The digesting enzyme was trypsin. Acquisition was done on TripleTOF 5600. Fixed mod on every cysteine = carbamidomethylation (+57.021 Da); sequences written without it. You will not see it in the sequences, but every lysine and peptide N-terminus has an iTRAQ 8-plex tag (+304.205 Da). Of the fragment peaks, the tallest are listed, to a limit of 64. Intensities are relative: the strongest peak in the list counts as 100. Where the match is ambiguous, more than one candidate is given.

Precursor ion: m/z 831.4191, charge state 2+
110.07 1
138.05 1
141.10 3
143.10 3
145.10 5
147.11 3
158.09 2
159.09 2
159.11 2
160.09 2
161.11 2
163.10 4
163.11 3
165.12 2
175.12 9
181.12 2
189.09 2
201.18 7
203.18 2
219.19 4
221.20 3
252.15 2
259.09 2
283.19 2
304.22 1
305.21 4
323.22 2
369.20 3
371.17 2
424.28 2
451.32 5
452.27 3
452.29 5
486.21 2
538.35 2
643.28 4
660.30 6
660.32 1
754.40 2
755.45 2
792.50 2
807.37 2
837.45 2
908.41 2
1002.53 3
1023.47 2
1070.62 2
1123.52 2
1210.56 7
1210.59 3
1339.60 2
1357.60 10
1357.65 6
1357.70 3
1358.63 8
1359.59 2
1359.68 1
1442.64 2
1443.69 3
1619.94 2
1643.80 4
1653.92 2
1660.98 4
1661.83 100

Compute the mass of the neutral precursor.
1660.824 Da [(m/z − 1.00728) × 2].

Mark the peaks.
y1	175.12
y5	660.30
y6	807.37
y7	908.41
y9	1123.52
y10	1210.56
b4	754.40
b6	1002.53
y1-NH3	158.09
y5-NH3	643.28
b5-H2O	837.45
a1	424.28
immonium W	159.09
whole tag	305.21

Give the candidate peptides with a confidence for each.
FSTNTFPSWDR (confidence 99%)

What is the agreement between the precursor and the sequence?
Calculation gives m/z 831.4149, hence an error of +5.1 ppm.